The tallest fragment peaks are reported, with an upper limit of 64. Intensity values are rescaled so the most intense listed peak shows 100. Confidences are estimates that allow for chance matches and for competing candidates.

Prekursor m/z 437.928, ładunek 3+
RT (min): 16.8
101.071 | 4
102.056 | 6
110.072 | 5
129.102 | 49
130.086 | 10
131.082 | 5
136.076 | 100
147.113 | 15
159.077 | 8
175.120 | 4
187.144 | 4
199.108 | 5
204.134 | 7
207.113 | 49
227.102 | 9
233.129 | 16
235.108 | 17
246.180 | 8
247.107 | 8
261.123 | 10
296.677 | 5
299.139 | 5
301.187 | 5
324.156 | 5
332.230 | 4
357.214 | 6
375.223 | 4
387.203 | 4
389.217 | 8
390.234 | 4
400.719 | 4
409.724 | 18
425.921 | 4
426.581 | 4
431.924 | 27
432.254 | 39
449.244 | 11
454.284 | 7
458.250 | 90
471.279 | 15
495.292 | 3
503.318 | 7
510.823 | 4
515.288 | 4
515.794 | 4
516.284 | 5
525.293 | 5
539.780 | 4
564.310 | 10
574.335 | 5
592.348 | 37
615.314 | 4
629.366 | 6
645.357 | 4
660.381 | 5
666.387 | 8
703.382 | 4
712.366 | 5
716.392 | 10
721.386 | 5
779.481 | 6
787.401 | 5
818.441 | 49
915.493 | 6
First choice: QYLKLYKEVK [99%]
Modifications: none
Formula: C63H102N14O16
Calculated monoisotopic mass: 1310.7598 Da
Intensity explained: 45%
Bonds covered: 9 of 9
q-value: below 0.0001
Protein: Uncharacterized protein (Amuc_1102, B2UR43)
Organism: Akkermansia muciniphila
Neutral mass: 1310.762 Da
Residues whose order the peaks leave open: none
Labelled peaks:
101.071 | 4 (a1)
102.056 | 6 (Imm-E)
110.072 | 5 (n/a)
129.102 | 49 (y1-H2O)
130.086 | 10 (y1-NH3)
131.082 | 5 (n/a)
136.076 | 100 (Imm-Y)
147.113 | 15 (y1)
159.077 | 8 (n/a)
175.120 | 4 (n/a)
187.144 | 4 (n/a)
199.108 | 5 (n/a)
204.134 | 7 (n/a)
207.113 | 49 (n/a)
227.102 | 9 (n/a)
233.129 | 16 (n/a)
235.108 | 17 (n/a)
246.180 | 8 (y2)
247.107 | 8 (n/a)
261.123 | 10 (n/a)
296.677 | 5 (n/a)
299.139 | 5 (n/a)
301.187 | 5 (n/a)
324.156 | 5 (n/a)
332.230 | 4 (n/a)
357.214 | 6 (y3-H2O)
375.223 | 4 (y3)
387.203 | 4 (b3-H2O)
389.217 | 8 (n/a)
390.234 | 4 (y6 2+)
400.719 | 4 (n/a)
409.724 | 18 (n/a)
425.921 | 4 (n/a)
426.581 | 4 (n/a)
431.924 | 27 (parent-H2O 3+)
432.254 | 39 (parent-NH3 3+)
449.244 | 11 (n/a)
454.284 | 7 (y7 2+)
458.250 | 90 (n/a)
471.279 | 15 (n/a)
495.292 | 3 (n/a)
503.318 | 7 (y4)
510.823 | 4 (y8 2+)
515.288 | 4 (b4-H2O)
515.794 | 4 (n/a)
516.284 | 5 (b4-NH3)
525.293 | 5 (b8-NH3 2+)
539.780 | 4 (n/a)
564.310 | 10 (n/a)
574.335 | 5 (b9-H2O 2+)
592.348 | 37 (y9 2+)
615.314 | 4 (n/a)
629.366 | 6 (b5-NH3)
645.357 | 4 (n/a)
660.381 | 5 (n/a)
666.387 | 8 (y5)
703.382 | 4 (n/a)
712.366 | 5 (n/a)
716.392 | 10 (n/a)
721.386 | 5 (n/a)
779.481 | 6 (y6)
787.401 | 5 (n/a)
818.441 | 49 (n/a)
915.493 | 6 (n/a)
Probably co-isolated: AYYPPEPYKGK, charge 3, m/z 438.22; its peaks: y2 at 204.134, b2 at 235.108, y3 at 332.230, y4 at 495.292, y6 at 721.386, y7 at 818.441, y8 at 915.493

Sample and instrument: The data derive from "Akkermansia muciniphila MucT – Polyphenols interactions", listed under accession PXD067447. The biological material was derived from Akkermansia muciniphila ATCC BAA-835. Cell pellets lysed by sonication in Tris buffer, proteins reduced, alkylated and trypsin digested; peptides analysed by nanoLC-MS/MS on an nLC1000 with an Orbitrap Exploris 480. Sample details: strain: MucT (ATCC BAA-835); material: cells; medium: basal medium; treatment: vehicle control; time: 21 h. For digestion, trypsin was used. Fragment spectra were generated by HCD and measured on Orbitrap Exploris 480.